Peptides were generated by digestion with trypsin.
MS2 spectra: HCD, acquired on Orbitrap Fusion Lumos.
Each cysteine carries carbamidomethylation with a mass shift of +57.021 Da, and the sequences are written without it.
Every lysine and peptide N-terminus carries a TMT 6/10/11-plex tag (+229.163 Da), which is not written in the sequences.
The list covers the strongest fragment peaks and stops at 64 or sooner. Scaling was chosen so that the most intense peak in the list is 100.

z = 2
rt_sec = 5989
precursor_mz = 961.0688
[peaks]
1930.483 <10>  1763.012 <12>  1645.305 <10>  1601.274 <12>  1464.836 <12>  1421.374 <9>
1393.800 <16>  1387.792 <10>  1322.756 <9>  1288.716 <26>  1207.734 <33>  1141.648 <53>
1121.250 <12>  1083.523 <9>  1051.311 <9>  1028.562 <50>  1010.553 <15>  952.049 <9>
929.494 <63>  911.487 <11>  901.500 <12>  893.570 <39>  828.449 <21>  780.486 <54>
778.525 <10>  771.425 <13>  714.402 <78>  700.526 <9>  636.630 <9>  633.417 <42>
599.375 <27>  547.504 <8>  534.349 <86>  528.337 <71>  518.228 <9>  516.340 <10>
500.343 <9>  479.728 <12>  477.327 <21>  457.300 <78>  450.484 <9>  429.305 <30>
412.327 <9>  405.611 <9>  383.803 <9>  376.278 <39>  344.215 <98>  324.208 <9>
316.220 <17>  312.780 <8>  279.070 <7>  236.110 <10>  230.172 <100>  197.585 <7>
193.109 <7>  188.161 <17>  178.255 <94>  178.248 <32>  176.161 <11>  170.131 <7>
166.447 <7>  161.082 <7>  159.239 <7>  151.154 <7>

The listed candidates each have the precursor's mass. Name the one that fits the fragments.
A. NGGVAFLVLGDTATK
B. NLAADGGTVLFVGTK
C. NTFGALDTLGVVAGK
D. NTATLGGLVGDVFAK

Option B: NLAADGGTVLFVGTK.

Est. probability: 0.99
Matched peaks: 376.28 -> y1; 477.33 -> y2; 534.35 -> y3; 633.42 -> y4; 780.49 -> y5; 893.57 -> y6; 1207.73 -> y10; 1322.76 -> y11; 1393.80 -> y12; 1464.84 -> y13; 344.22 -> b1; 457.30 -> b2; 528.34 -> b3; 599.38 -> b4; 714.40 -> b5; 771.43 -> b6; 828.45 -> b7; 929.49 -> b8; 1028.56 -> b9; 1141.65 -> b10; 1288.72 -> b11; 1387.79 -> b12; 516.34 -> y3-H2O; 911.49 -> b8-H2O; 1010.55 -> b9-H2O; 316.22 -> a1; 429.31 -> a2; 500.34 -> a3; 901.50 -> a8; 230.17 -> whole tag